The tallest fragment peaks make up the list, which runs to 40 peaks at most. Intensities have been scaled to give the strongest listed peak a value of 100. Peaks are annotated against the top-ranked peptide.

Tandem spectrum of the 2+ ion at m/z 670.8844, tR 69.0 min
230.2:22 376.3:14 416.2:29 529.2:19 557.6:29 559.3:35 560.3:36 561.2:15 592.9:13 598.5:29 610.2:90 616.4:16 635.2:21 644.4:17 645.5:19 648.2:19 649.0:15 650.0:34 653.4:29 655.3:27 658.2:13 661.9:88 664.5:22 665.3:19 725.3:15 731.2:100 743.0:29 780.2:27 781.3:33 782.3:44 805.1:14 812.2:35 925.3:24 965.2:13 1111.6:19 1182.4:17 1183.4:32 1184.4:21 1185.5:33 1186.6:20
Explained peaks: y3+ +SFK(tmt) = 610.2, y4+ +D = 725.3, y5+ +S = 812.2, y6+ +L = 925.3, b2+ +(tmt)-WL = 529.2, b4+ +SD = 731.2, b6+ +SF = 965.2, precursor-H2O++ = 661.9
Match: (tmt)-WLSDSFK(tmt) - 0.95
PTMs: a TMT 6/10/11-plex tag on the N-terminus and a TMT 6/10/11-plex tag on K7 | Elemental formula: C58[13C]8H99N11[15N]2O16 | Share of listed intensity explained: 34% | Residues the ladder does not order: S5-F6

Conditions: The sample was sourced from Mus musculus. Enzymatic digestion was performed using trypsin. Fragmentation method: CID. Fragment m/z values are accurate only to about 0.5.